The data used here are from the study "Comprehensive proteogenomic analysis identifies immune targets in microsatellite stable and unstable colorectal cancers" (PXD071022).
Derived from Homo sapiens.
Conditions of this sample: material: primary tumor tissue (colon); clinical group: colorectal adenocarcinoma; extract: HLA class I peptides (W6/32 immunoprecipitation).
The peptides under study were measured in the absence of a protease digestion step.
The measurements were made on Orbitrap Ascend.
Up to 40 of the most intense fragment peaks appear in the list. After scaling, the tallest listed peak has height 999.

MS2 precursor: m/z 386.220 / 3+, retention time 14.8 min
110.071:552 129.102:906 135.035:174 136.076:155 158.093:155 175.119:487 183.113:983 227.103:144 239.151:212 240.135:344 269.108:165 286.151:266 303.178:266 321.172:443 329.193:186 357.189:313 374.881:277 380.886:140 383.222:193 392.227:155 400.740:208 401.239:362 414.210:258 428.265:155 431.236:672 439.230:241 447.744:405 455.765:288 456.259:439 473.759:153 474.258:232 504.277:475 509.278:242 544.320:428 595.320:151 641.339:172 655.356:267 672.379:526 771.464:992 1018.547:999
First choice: EVQKQLQQR (prob. 99%)
Formula: C48H85N17O16; Monoisotopic mass: 1155.6360 Da; Matched intensity: 30%; Observed mass: 1155.638 Da; Order not fixed by the main ion series: E1-Q3
Assigned peaks:
  431.236 y3
  672.379 y5
  175.119 y1
  456.259 y7-NH3(2+)
  544.320 y4
  655.356 y5-NH3
  303.178 y2
  286.151 y2-NH3
  414.210 y3-NH3
  400.740 y6(2+)
  392.227 y6-NH3(2+)
  158.093 y1-NH3
  595.320 b5-H2O